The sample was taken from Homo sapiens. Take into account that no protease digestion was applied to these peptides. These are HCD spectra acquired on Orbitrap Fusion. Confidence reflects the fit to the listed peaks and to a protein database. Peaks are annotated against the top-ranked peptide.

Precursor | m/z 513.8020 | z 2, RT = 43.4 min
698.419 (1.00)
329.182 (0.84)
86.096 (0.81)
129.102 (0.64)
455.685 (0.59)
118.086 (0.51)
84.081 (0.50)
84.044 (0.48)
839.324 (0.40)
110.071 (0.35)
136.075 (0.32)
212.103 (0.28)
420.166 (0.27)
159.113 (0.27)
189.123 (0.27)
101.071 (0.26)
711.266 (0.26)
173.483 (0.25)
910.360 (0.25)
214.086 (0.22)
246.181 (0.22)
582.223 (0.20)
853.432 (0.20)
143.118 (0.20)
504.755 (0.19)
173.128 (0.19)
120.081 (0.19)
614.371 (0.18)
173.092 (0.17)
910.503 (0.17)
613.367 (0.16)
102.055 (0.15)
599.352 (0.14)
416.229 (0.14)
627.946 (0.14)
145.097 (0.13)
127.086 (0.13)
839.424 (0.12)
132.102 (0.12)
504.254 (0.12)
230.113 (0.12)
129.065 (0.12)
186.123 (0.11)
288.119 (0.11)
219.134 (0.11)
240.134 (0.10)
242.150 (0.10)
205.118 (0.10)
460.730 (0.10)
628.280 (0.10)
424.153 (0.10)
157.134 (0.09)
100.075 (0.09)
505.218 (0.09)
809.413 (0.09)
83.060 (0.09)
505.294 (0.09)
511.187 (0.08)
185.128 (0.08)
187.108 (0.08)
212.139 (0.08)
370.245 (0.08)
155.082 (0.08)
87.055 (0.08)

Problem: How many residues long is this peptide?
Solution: It contains 9 residues.

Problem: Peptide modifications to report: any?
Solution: Nope.

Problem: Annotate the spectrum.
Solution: y1 +V = 118.086; y3 +PN = 329.182; b3 +KLQ = 370.245; b5 +TQ = 599.352; b6 +V = 698.419; y1-H2O = 100.075; Imm-Q-NH3 = 84.044; Imm-K-NH3 = 84.081; Imm-L/I = 86.096; Imm-N = 87.055; Imm-Q = 101.071

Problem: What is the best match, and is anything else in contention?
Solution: KLQTQVPNV 95%

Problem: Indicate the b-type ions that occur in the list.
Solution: b3, b5 and b6.

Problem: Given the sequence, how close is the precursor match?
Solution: The m/z calculates to 513.8007, so the error is +2.4 ppm.